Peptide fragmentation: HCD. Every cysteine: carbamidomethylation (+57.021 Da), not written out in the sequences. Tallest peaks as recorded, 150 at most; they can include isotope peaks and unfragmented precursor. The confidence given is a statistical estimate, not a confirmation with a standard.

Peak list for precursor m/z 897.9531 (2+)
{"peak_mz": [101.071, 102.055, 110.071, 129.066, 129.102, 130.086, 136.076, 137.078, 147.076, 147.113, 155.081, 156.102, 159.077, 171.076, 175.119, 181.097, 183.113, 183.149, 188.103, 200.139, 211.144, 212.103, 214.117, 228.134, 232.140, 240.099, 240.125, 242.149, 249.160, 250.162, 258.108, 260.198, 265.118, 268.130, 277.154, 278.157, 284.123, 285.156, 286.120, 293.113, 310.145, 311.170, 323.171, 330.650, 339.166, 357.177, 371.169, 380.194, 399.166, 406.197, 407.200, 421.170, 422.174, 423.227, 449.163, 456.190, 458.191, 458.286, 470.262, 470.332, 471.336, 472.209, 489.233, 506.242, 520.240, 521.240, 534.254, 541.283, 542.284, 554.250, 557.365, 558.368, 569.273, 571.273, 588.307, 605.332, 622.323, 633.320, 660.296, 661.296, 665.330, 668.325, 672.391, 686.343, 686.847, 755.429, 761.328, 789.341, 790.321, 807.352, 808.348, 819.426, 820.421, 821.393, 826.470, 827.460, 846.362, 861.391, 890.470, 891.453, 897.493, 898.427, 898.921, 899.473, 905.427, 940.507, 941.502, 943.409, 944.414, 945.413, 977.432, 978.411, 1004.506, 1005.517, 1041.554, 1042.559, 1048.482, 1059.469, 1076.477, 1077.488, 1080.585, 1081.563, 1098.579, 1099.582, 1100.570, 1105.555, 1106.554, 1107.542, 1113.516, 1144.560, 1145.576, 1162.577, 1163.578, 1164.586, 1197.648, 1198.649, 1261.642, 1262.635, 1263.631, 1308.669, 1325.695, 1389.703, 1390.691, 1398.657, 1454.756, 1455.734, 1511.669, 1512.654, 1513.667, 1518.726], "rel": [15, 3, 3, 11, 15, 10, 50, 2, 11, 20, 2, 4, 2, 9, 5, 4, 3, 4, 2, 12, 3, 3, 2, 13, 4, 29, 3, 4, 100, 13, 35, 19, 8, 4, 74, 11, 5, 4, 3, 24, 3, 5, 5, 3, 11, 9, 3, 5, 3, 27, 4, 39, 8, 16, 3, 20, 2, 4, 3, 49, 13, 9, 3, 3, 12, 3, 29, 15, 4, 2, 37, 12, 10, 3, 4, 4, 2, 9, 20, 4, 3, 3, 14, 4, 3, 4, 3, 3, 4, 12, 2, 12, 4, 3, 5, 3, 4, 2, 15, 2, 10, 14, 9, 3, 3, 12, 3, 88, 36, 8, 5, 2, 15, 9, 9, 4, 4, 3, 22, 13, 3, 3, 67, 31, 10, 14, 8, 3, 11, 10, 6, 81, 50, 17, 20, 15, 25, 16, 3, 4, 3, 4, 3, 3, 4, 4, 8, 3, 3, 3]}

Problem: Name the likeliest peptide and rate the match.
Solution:
1. IYEQVGTNAM(ox)DSPLLK	99%

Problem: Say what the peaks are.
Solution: 101.071 (imm. Q) | 102.055 (imm. E) | 129.102 (y1-H2O) | 130.086 (y1-NH3) | 136.076 (imm. Y) | 137.078 (imm. Y 13C) | 147.113 (y1) | 159.077 (internal GT) | 183.149 (internal PL-CO) | 200.139 (internal QV-CO) | 211.144 (internal PL) | 228.134 (internal QV) | 240.099 (internal EQ-H2O) | 249.160 (a2) | 250.162 (a2 13C) | 258.108 (internal EQ) | 260.198 (y2) | 265.118 (internal YE-CO) | 277.154 (b2) | 278.157 (b2 13C) | 285.156 (internal QVG) | 293.113 (internal YE) | 339.166 (internal EQV-H2O) | 357.177 (internal EQV) | 406.197 (b3) | 407.200 (b3 13C) | 421.170 (internal YEQ) | 422.174 (internal YEQ 13C) | 470.332 (y4) | 471.336 (y4 13C) | 520.240 (internal YEQV) | 521.240 (internal YEQV 13C) | 534.254 (b4) | 557.365 (y5) | 558.368 (y5 13C) | 605.332 (a5) | 622.323 (y12-H2O^2) | 633.320 (b5) | 672.391 (y6) | 686.343 (y13-H2O^2) | 686.847 (y13-H2O^2 13C) | 755.429 (y7-CH4SO) | 819.426 (y7) | 826.470 (y8-CH4SO) | 890.470 (y8) | 905.427 (b8) | 940.507 (y9-CH4SO) | 941.502 (y9-CH4SO 13C) | 1004.506 (y9) | 1005.517 (y9 13C) | 1041.554 (y10-CH4SO) | 1042.559 (y10-CH4SO 13C) | 1098.579 (y11-CH4SO) | 1099.582 (y11-CH4SO 13C) | 1105.555 (y10) | 1106.554 (y10 13C) | 1144.560 (y11-H2O) | 1162.577 (y11) | 1163.578 (y11 13C) | 1164.586 (y11 13C2) | 1197.648 (y12-CH4SO) | 1198.649 (y12-CH4SO 13C) | 1261.642 (y12) | 1262.635 (y12 13C) | 1263.631 (y12 13C2) | 1325.695 (y13-CH4SO) | 1389.703 (y13)

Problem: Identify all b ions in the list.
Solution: b2, b3, b4, b5 and b8.